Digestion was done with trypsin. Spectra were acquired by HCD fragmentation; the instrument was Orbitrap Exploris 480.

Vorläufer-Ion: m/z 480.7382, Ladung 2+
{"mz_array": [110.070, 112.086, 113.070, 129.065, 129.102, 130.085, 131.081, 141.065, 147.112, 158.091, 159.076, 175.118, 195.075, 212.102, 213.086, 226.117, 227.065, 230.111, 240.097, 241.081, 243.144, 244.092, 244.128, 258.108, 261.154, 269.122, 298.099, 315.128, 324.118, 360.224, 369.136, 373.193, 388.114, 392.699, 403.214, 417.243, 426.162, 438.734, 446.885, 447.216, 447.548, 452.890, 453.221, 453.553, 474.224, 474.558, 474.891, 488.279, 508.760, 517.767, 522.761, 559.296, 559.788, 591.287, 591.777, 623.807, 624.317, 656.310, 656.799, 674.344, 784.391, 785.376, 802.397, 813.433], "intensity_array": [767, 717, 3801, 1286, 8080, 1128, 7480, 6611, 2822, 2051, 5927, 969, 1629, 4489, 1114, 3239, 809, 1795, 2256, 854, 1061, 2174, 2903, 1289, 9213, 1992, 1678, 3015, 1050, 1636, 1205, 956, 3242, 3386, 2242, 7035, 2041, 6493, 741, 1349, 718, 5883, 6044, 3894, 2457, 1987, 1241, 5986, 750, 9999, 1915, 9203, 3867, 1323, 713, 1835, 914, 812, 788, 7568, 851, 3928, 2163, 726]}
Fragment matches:
147.11 → y1+
261.15 → y2+
360.22 → y3+
417.24 → y4+
488.28 → y5+
674.34 → y7+
802.40 → y8+
159.08 → b2+
129.10 → y1-H2O+
130.09 → y1-NH3+
243.14 → y2-H2O+
244.13 → y2-NH3+
784.39 → y8-H2O+
785.38 → y8-NH3+
392.70 → y8-H2O++
141.07 → b2-H2O+
269.12 → b3-H2O+
131.08 → a2+
258.11 → internal DAA
315.13 → internal QDA
Proposed peptide: GTQDAAGVNK
Certainty: 99%
Theoretical neutral mass: 959.4672 Da | Error: -5.6 ppm | Matched intensity: 45% | Backbone bonds with an ion: 7 of 9 | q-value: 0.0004